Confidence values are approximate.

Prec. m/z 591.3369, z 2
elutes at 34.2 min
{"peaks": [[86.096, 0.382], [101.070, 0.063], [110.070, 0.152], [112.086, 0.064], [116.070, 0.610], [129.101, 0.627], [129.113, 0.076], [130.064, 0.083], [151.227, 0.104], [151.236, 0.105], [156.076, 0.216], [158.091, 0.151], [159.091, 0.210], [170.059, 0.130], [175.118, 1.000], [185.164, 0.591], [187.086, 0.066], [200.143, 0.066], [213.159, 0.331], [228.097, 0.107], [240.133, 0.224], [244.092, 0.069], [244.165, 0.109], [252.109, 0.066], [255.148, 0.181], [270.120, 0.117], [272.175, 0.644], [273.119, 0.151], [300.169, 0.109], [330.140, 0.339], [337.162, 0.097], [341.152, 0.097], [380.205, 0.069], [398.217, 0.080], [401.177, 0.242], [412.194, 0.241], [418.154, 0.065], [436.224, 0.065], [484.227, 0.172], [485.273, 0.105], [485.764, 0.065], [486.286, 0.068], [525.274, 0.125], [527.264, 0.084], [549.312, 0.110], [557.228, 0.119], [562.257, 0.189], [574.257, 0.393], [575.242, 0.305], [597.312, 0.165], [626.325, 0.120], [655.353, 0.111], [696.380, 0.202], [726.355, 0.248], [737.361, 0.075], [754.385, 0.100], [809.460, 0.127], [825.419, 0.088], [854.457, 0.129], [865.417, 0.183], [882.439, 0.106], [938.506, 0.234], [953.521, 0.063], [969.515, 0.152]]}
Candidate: IVAQHFLEKP - 99%
Modified residues: none
Theoretical neutral mass: 1180.6604 Da
Precursor mass error: -1.0 ppm
Explained intensity: 29%
Backbone bonds with an ion: 6 of 9
Precursor neutral mass: 1180.659 Da
Explained peaks: 116.070 is y1 +P; 244.165 is y2 +K; 486.286 is y4 +LE; 969.515 is y8; 213.159 is b2 +IV; 549.312 is b5 +AQH; 696.380 is b6 +F; 809.460 is b7 +L; 938.506 is b8 +E; 185.164 is a2; 337.162 is AQH internal; 398.217 is HFL internal; 484.227 is AQHF internal; 86.096 is imm. L/I; 101.070 is imm. Q; 110.070 is imm. H

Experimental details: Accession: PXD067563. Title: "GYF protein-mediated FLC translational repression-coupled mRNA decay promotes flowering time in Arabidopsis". The material is from Arabidopsis thaliana. Sample details: material: seedlings; time: 1 week old; genotype: wild type; treatment: GFP-Trap pull-down; extract: GFP-Trap immunoprecipitate, on-bead digest. For digestion, trypsin was used. Acquisition details: instrument Orbitrap Eclipse, fragmentation HCD.